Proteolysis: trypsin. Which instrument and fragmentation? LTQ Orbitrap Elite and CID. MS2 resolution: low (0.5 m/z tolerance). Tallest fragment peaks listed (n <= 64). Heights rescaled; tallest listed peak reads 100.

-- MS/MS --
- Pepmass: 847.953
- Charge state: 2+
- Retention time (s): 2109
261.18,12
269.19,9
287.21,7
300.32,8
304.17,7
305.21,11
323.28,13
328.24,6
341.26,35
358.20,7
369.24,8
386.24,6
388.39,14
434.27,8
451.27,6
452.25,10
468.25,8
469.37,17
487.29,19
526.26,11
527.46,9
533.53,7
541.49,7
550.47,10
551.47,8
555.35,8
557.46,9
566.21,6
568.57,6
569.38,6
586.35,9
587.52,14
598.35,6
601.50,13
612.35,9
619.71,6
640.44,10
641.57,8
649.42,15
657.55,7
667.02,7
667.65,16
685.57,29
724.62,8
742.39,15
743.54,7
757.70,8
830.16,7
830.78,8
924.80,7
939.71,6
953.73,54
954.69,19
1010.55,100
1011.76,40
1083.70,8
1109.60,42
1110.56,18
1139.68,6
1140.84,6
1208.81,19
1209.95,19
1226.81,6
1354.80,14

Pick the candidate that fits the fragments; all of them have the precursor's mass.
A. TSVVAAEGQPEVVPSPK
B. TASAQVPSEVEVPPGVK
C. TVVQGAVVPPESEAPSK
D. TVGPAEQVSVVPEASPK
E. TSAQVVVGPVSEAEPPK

E, i.e. TSAQVVVGPVSEAEPPK.

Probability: 0.99
Annotated peaks: 323.28 -> y3-18, 341.26 -> y3, 388.39 -> b4, 452.25 -> y4-18, 469.37 -> b5-18, 487.29 -> b5, 541.49 -> y5, 555.35 -> y11(2+), 568.57 -> b6-18, 569.38 -> b6-17, 586.35 -> b6, 657.55 -> a7, 667.65 -> b7-18, 685.57 -> b7, 724.62 -> b8-18, 742.39 -> b8, 743.54 -> b8+i, 953.73 -> y9, 954.69 -> y9+i, 1010.55 -> y10, 1109.60 -> y11, 1110.56 -> y11+i, 1208.81 -> y12, 1354.80 -> b14